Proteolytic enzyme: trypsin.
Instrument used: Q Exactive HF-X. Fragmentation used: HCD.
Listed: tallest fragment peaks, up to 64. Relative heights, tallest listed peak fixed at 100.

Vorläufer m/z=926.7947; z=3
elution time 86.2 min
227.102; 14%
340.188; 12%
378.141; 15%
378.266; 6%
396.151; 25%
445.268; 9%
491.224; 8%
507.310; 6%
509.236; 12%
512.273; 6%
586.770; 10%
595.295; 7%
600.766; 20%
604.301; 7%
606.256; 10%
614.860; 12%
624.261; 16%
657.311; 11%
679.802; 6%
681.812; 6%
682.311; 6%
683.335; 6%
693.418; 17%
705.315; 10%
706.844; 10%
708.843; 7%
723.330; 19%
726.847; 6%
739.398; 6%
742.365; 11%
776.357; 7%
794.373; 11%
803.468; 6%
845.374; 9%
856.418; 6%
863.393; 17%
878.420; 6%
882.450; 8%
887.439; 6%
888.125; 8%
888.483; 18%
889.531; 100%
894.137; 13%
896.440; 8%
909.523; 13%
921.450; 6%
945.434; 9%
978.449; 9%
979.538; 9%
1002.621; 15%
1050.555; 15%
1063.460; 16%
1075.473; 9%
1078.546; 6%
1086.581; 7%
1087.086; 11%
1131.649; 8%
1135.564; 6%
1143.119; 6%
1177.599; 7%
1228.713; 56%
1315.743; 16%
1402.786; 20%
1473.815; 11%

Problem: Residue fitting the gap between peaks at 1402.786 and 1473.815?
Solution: They sit 71.029 apart, and that matches alanine (A) (residue mass 71.037).

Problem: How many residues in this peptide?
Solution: Peptide length = 25 residues.

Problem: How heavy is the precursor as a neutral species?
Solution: By the relation M = (m/z − 1.00728) × 3, M is 2777.362 Da.

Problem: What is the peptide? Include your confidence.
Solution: EEHLDVAS(+79.97)PDK(+4.03)ASSPELPVSVENIK(+4.03) (high)

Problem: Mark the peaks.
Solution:
227.10  internal-PE
340.19  internal-PEL
378.14  b3-H2O
378.27  y3
396.15  b3
445.27  y8++
491.22  b4-H2O
507.31  y4
509.24  b4
512.27  internal-PVSVE
604.30  b11-H3PO4++
606.26  b5-H2O
614.86  y11++
624.26  b5
679.80  b12-H2O++
683.34  b13-H3PO4++
693.42  y6
705.32  b6-H2O
723.33  b6
726.85  b14-H3PO4++
776.36  b7-H2O
794.37  b7
803.47  y15++
863.39  b8-H3PO4
889.53  y8
894.14  parent-H3PO4+++
896.44  b17-H3PO4++
909.52  y17++
945.43  b17++
979.54  y19-H3PO4++
1002.62  y9
1075.47  b10-H3PO4
1086.58  y21-H3PO4++
1087.09  y21-H3PO4++ isotope
1131.65  y10
1135.56  y21++
1143.12  y22-H3PO4++
1228.71  y11
1315.74  y12
1402.79  y13
1473.82  y14